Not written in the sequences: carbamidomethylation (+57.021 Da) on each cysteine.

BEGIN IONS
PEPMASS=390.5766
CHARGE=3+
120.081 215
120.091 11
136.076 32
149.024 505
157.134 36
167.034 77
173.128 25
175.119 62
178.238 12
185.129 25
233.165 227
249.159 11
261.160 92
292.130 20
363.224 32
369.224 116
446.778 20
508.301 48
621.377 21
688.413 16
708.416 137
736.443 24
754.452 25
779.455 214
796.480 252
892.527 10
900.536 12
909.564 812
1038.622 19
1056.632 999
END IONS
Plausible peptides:
1. IFLASIRPPR (99%)
Modified residues: none; Molecular formula: C55H92N16O12; Calculated monoisotopic mass: 1168.7081 Da; Explained intensity: 81%; Bond coverage: 6 of 9; Measured neutral mass: 1168.708 Da
Matched peaks:
1056.632 → y9
909.564 → y8
796.480 → y7
233.165 → a2
120.081 → imm. F
779.455 → y7-NH3
708.416 → y6-NH3
369.224 → y3
261.160 → b2
175.119 → y1
508.301 → y4-NH3
157.134 → LA-CO internal
363.224 → y6++
185.129 → LA internal
621.377 → y5-NH3
1038.622 → y9-H2O

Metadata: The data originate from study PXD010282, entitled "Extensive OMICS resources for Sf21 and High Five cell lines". Species listed for the study: Spodoptera frugiperda and Trichoplusia ni. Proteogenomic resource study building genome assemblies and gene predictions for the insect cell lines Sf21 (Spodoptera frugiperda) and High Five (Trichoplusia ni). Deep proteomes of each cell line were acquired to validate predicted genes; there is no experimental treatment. Sample details: strain: High Five; material: cells; extract: tryptic peptides, high pH reversed-phase prefractionated; method: MaxQuant Andromeda peak list, HCD FTMS. The proteins underwent trypsin digestion. Note that fragments of known charge are reported as if singly charged.